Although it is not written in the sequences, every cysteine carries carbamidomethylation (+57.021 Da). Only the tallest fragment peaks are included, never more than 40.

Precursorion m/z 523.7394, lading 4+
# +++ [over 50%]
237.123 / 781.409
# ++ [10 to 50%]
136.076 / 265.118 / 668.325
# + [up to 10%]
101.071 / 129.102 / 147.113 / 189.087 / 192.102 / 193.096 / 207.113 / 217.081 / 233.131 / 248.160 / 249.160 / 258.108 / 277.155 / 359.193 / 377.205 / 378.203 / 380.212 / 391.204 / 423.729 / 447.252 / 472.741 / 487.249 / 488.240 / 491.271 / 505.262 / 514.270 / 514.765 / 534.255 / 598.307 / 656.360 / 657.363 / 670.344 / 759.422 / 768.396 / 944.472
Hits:
1. SEYAACNTPEELADHTKR, low, 60%
Fragment annotation: 656.360 y5; 598.307 y10(2+); 217.081 b2; 189.087 a2; 136.076 imm. Y
Further peaks fit a co-eluting peptide: TYLYQETK, 2+, precursor 523.26. Ions: 147.113 y1; 248.160 y2; 265.118 b2; 377.205 y3; 378.203 b3; 505.262 y4; 668.325 y5; 781.409 y6; 944.472 y7

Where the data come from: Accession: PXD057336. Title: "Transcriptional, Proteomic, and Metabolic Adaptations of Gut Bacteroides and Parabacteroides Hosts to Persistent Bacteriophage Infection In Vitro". Peptides were produced with trypsin as the protease. MS instrument: Orbitrap Exploris 480 | fragmentation: HCD.